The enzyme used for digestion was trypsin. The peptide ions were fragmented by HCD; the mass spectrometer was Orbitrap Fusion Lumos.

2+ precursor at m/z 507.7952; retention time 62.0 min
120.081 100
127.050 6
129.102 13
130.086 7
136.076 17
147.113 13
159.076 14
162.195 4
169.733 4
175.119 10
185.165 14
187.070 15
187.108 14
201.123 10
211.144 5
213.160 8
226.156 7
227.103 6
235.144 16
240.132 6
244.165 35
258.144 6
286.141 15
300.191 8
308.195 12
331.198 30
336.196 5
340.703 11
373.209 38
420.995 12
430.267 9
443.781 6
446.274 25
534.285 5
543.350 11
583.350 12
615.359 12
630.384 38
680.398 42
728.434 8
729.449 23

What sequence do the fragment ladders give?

At charge 2+, a precursor m/z of 507.7952 gives a neutral mass of 1013.576 Da.

y series, read from the C-terminus, starting from water plus a proton (19.018):
y1 147.113: +128.095 = K
y2 244.165: +97.052 = P
y3 331.198: +87.033 = S
y4 430.267: +99.069 = V
y5 543.350: +113.083 = L/I
y6 630.384: +87.034 = S
y7 729.449: +99.065 = V
Intact peptide (MH+) less the final y ion: 285.13 = a gap consistent with E + R, or V + W

Result: [gap 285.13]VSLVSPK, incomplete where a mass is shown. L is written for L/I.

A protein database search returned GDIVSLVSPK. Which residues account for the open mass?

GDI accounts for the 285.13 gap (calc. 285.132).
Whole peptide: calculated 1013.576 Da, measured 1013.576.

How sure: confident, 99%
Peak annotations: [(630.384, "y6"), (244.165, "y2"), (331.198, "y3"), (729.449, "y7"), (286.141, "b3"), (129.102, "y1-H2O"), (147.113, "y1"), (543.350, "y5"), (430.267, "y4"), (300.191, "internal IVS"), (130.086, "y1-NH3"), (226.156, "y2-H2O"), (258.144, "a3")]